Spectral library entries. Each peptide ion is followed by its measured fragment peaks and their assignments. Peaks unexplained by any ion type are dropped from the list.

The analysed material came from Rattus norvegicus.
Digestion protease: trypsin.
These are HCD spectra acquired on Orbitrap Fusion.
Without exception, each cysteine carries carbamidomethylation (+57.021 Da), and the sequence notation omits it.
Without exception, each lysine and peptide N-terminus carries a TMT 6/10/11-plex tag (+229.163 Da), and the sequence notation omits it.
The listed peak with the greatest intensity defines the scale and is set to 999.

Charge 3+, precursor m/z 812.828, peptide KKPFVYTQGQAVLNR
* 136.075|62 [Imm-Y]
* 158.092|49 [y1-17]
* 175.119|299 [y1]
* 186.087|65 [internal-QG]
* 217.133|67 [internal-PF-28]
* 230.113|48 [internal-TQ]
* 230.170|999 [tag ion]
* 245.128|95 [internal-PF]
* 257.124|69 [internal-GQA]
* 272.135|114 [y2-17]
* 314.146|45 [internal-QGQ]
* 344.197|63 [internal-PFV]
* 385.220|54 [y3-17]
* 402.246|59 [y3]
* 472.848|94 [b2(2+)]
* 501.315|56 [y4]
* 559.434|90 [a1]
* 572.352|66 [y5]
* 587.429|159 [b1]
* 594.908|190 [b4(2+)]
* 644.443|158 [b5(2+)]
* 725.973|148 [b6(2+)]
* 757.431|129 [y7]
* 776.499|73 [b7(2+)]
* 840.527|93 [b8(2+)]
* 869.039|117 [b9(2+)]
* 885.490|56 [y8]
* 933.068|131 [b10(2+)]
* 968.587|69 [b11(2+)]
* 986.538|127 [y9]
* 1149.599|126 [y10]
* 1248.671|57 [y11]
* 1492.789|191 [y13]
Assignment confidence: 99%

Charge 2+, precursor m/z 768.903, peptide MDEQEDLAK
* 217.082|18 [internal-DE-28]
* 227.066|18 [internal-DE-18]
* 230.170|999 [tag ion]
* 245.077|40 [internal-DE]
* 333.216|149 [a1]
* 355.125|36 [internal-DEQ-18]
* 361.211|173 [b1]
* 373.135|61 [internal-DEQ]
* 376.276|314 [y1]
* 447.313|238 [y2]
* 476.237|569 [b2]
* 502.178|20 [internal-DEQE]
* 560.397|320 [y3]
* 577.285|160 [a3]
* 605.280|230 [b3]
* 675.423|99 [y4]
* 705.344|81 [a4]
* 733.339|154 [b4]
* 804.466|63 [y5]
* 834.387|86 [a5]
* 862.381|129 [b5]
* 915.500|22 [y6-17]
* 932.524|50 [y6]
* 959.396|27 [b6-18]
* 960.383|37 [b6-17]
* 977.408|794 [b6]
* 1043.559|30 [y7-18]
* 1061.567|68 [y7]
* 1062.496|60 [a7]
* 1090.492|155 [b7]
* 1161.528|111 [b8]
* 1176.593|62 [y8]
Assignment confidence: 99%

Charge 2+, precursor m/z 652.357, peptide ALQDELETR
* 158.092|237 [y1-17]
* 175.119|588 [y1]
* 230.170|907 [tag ion]
* 259.140|216 [y2-17]
* 276.166|999 [y2]
* 358.161|136 [internal-DEL]
* 518.293|182 [y4]
* 542.350|135 [b3]
* 647.335|326 [y5]
* 657.377|614 [b4]
* 758.424|113 [a5]
* 762.362|54 [y6]
* 786.419|444 [b5]
Assignment confidence: 95%

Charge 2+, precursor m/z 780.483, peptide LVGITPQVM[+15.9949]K
* 230.170|999 [tag ion]
* 315.260|375 [a1]
* 325.187|83 [internal-PQV]
* 343.255|640 [b1]
* 371.229|33 [internal-VGIT]
* 376.277|240 [y1]
* 414.328|112 [a2]
* 426.234|34 [internal-TPQV]
* 442.323|286 [b2]
* 459.313|262 [y2-64]
* 499.345|602 [b3]
* 523.311|27 [y2]
* 558.382|184 [y3-64]
* 584.435|207 [a4]
* 612.429|399 [b4]
* 685.482|64 [a5]
* 686.441|59 [y4-64]
* 695.466|43 [b5-18]
* 713.477|446 [b5]
* 748.485|300 [precursor-64(2+)]
* 783.494|451 [y5-64]
* 847.487|28 [y5]
* 884.540|167 [y6-64]
* 910.592|37 [a7]
* 938.589|109 [b7]
* 997.628|31 [y7-64]
* 1009.662|102 [a8]
* 1037.655|35 [b8]
* 1054.646|125 [y8-64]
* 1153.716|91 [y9-64]
Assignment confidence: 99%

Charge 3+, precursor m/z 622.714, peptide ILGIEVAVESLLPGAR
* 143.118|55 [internal-LG-28]
* 155.081|27 [internal-PG]
* 158.092|32 [y1-17]
* 171.113|25 [internal-LG]
* 173.128|22 [internal-SL-28]
* 175.119|79 [y1]
* 201.123|34 [internal-SL]
* 226.119|59 [internal-PGA]
* 229.118|37 [internal-EV]
* 230.170|112 [tag ion]
* 286.151|24 [y3-17]
* 298.140|51 [internal-VES-18]
* 303.178|20 [y3]
* 315.260|26 [a1]
* 316.150|18 [internal-VES]
* 343.255|99 [b1]
* 383.204|224 [y4-17]
* 400.230|421 [y4]
* 456.339|65 [b2]
* 496.288|30 [y5-17]
* 513.314|242 [y5]
* 513.360|282 [b3]
* 598.449|61 [a4]
* 626.399|130 [y6]
* 626.444|262 [b4]
* 713.431|306 [y7]
* 727.492|68 [a5]
* 755.487|999 [b5]
* 824.461|40 [y8-18]
* 826.560|27 [a6]
* 842.472|266 [y8]
* 854.555|253 [b6]
* 897.596|17 [a7]
* 925.592|298 [b7]
* 941.541|132 [y9]
* 1012.578|67 [y10]
* 1024.660|31 [b8]
* 1222.723|30 [b10-18]
Assignment confidence: 99%

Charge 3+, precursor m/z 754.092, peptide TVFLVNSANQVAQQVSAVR
* 120.081|262 [Imm-F]
* 175.119|234 [y1]
* 230.170|999 [tag ion]
* 243.109|76 [internal-NQ]
* 331.218|85 [b1]
* 345.226|48 [y3]
* 430.287|187 [b2]
* 432.257|132 [y4]
* 531.323|57 [y5]
* 549.360|80 [a3]
* 577.356|529 [b3]
* 659.384|125 [y6]
* 662.445|74 [a4]
* 690.440|674 [b4]
* 769.432|54 [y7-18]
* 787.444|159 [y7]
* 789.508|352 [b5]
* 858.479|445 [y8]
* 903.551|117 [b6]
* 957.548|194 [y9]
* 1043.608|54 [b8-18]
* 1199.647|101 [y11]
Assignment confidence: 99%